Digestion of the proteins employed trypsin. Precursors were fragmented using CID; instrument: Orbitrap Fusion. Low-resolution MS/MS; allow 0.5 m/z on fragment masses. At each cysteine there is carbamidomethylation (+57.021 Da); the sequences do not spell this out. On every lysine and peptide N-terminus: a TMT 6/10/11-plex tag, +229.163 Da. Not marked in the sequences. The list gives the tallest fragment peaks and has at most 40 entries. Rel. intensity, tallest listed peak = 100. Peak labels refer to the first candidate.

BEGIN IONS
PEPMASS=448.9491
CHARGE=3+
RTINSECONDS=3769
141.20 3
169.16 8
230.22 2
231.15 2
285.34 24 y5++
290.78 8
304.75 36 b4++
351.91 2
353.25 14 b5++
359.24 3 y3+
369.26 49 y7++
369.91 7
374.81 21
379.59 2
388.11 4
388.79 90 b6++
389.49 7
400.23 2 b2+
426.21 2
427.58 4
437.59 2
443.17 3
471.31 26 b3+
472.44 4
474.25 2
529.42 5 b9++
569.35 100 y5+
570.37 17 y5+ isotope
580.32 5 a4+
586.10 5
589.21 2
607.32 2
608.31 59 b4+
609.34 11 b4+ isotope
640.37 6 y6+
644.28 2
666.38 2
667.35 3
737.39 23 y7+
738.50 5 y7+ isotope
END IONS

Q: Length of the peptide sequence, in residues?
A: 11 residues in total.

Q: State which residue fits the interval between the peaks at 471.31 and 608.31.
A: The spacing of 137.00 matches histidine (H), whose residue mass is 137.06.

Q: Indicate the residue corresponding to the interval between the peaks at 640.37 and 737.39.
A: Observed 97.02, residue mass 97.05, matched to proline (P).

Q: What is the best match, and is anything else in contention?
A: VAAHPAPIAIR
Probability correct: 99%

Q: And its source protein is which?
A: ISWI chromatin-remodeling complex ATPase CHR17 (PAPYR_5612, A0ABQ8UHC0), residues 941 to 951.

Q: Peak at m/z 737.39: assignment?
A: Peak m/z 737.39 -> y7+: the last 7 residues (PAPIAIR), charge 1+.